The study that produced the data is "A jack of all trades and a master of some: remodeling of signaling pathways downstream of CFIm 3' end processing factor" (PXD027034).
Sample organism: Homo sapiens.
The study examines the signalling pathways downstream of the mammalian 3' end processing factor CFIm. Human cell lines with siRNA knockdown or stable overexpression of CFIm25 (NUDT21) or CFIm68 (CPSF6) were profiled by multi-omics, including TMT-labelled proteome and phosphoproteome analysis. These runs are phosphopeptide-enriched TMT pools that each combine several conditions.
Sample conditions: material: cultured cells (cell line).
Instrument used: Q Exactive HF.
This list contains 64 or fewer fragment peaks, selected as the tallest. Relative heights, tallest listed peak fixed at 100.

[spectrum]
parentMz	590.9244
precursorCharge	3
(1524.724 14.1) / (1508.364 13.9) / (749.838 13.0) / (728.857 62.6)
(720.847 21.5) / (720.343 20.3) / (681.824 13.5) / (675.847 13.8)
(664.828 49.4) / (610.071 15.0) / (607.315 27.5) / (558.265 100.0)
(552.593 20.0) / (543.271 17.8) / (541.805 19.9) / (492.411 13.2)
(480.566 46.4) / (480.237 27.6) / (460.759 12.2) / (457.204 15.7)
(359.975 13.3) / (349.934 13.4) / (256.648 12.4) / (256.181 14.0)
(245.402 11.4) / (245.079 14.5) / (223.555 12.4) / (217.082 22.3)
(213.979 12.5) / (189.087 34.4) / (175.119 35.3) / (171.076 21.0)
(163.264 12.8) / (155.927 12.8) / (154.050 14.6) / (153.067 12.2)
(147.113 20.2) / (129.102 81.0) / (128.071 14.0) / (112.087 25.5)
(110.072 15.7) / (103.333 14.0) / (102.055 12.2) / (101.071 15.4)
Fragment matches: -
First choice: no confident match
Observed mass: 1769.751 Da